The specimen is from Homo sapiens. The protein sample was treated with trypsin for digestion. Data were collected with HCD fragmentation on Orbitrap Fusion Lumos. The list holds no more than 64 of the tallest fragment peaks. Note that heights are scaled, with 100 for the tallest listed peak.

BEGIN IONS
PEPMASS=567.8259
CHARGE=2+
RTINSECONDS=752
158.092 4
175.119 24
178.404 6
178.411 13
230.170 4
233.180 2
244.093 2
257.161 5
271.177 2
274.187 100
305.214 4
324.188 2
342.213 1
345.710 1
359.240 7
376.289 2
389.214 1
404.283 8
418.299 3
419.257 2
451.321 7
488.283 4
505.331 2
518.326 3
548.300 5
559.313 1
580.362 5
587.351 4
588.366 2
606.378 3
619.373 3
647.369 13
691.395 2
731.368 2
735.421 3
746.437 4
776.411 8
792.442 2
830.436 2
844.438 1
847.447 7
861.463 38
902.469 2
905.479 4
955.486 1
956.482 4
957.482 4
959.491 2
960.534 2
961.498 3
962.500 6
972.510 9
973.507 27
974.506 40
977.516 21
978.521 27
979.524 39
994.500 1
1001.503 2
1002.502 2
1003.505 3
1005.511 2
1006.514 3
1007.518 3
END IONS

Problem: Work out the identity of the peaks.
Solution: y1 (175.119) | y2 (274.187) | y3 (389.214) | y4 (488.283) | y6 (731.368) | b1 (404.283) | b2 (518.326) | b3 (647.369) | b4 (746.437) | b5 (861.463) | b6 (960.534) | y1-NH3 (158.092) | y2-NH3 (257.161) | b5-NH3 (844.438) | a1 (376.289) | a3 (619.373) | precursor-NH3++ (559.313) | internal NE (244.093) | whole tag (305.214)

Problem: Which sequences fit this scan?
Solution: (+304.21)-VNEVDVR
P(correct): 0.95
Other contenders: none

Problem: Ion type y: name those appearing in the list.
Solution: y1, y2, y3, y4 and y6.

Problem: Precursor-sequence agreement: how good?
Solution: The error is +0.6 ppm relative to the theoretical m/z of 567.8255.